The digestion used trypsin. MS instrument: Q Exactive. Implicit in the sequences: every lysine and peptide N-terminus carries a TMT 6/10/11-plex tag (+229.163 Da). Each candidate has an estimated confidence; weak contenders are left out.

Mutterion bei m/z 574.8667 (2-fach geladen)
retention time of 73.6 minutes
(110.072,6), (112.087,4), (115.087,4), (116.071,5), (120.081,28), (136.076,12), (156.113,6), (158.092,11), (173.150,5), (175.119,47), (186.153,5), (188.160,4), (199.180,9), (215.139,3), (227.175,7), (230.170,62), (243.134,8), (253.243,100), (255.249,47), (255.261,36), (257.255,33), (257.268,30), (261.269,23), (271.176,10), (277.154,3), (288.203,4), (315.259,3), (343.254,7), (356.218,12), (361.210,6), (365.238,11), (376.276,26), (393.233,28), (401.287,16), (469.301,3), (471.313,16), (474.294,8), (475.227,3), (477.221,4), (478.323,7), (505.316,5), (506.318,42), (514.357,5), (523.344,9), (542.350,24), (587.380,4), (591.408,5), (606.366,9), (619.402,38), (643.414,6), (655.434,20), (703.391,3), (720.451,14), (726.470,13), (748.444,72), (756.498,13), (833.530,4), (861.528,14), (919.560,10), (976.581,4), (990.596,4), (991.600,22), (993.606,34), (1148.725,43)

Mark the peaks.
y_1 +R 175.12; y_2 +L 288.20; y_3 +L 401.29; y_5 +LE 643.41; y_6 +L 756.50; b_1 +Y 393.23; b_2 +L 506.32; b_3 +L 619.40; b_4 +E 748.44; b_5 +L 861.53; y_1-NH3 158.09; y_2-NH3 271.18; a_1 365.24; a_2 478.32; a_3 591.41; a_4 720.45; a_5 833.53; prec 1148.73; int(LLE) 356.22; int(LLEL) 469.30; imm R-NH3 112.09; imm Y 136.08; tag ion 230.17

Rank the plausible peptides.
YLLELLR
Probability: 0.99
Next best: none

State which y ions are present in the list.
y1, y2, y3, y5 and y6.

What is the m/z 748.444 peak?
The ion observed at m/z 748.444 is b_4. It represents the first 4 residues (YLLE), charge 1+.

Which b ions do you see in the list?
b1, b2, b3, b4 and b5.

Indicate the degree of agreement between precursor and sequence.
The computed m/z is 574.8657; the error is therefore +1.8 ppm.